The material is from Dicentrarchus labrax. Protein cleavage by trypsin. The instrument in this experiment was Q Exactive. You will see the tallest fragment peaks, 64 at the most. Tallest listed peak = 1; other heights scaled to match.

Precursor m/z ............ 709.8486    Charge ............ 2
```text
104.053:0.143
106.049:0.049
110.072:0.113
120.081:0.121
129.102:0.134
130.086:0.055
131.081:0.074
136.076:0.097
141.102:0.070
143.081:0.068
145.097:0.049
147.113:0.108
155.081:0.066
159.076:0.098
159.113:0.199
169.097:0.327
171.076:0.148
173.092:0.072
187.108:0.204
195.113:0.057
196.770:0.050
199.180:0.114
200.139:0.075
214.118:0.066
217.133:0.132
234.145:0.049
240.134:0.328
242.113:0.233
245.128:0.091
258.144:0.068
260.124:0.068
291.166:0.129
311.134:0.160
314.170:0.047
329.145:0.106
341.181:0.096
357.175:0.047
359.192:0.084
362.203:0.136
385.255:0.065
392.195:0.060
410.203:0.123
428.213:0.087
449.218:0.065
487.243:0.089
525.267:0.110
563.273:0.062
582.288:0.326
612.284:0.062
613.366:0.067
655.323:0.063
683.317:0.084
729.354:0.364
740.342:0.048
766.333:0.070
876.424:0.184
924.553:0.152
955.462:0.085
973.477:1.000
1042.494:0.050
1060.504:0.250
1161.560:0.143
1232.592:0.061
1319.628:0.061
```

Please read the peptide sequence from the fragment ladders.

A precursor at m/z 709.8486 with charge 2+ means a neutral mass of 1417.683 Da.

y ions in order from the C-terminus, measured from water plus a proton (19.018):
y1 147.113: +128.095 = K
y2 234.145: +87.032 = S
y3 291.166: +57.021 = G
y4 362.203: +71.037 = A
y5 525.267: +163.064 = Y
y6 582.288: +57.021 = G
y7 729.354: +147.066 = F
y8 876.424: +147.070 = F
y9 973.477: +97.053 = P
y10 1060.504: +87.027 = S
y11 1161.560: +101.056 = T
y12 1232.592: +71.032 = A
y13 1319.628: +87.036 = S
Intact peptide (MH+) less the final y ion: 99.06 = V

b ladder (N-terminus first), start = proton (1.007):
b2 187.108: +186.101 = tentatively S + V, order unknown
b3 258.144: +71.036 = A
b4 359.192: +101.048 = T

The peptide VSATSPFFGYAGSK is the match, with a theoretical mass of 1417.688 Da.

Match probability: 99%
Fragment ions: {"973.477": "y9", "729.354": "y7", "240.134": "b3-18", "169.097": "b2-18", "582.288": "y6", "1060.504": "y10", "242.113": "SAT-18 internal", "187.108": "b2", "159.113": "a2", "876.424": "y8", "1161.560": "y11", "362.203": "y4", "129.102": "y1-18", "217.133": "PF-28 internal", "291.166": "y3", "120.081": "F immonium", "525.267": "y5", "147.113": "y1", "159.076": "SA internal", "136.076": "Y immonium", "341.181": "b4-18", "245.128": "PF internal", "487.243": "y9(2+)", "428.213": "b5-18", "955.462": "y9-18", "359.192": "b4", "683.317": "PFFGYA internal", "131.081": "SA-28 internal", "173.092": "AT internal", "258.144": "b3", "260.124": "SAT internal", "155.081": "AT-18 internal", "449.218": "PFFG internal", "612.284": "PFFGY internal", "1232.592": "y12", "1319.628": "y13", "392.195": "PFF internal", "130.086": "y1-17", "1042.494": "y10-18", "145.097": "AT-28 internal", "234.145": "y2", "357.175": "ATSP internal"}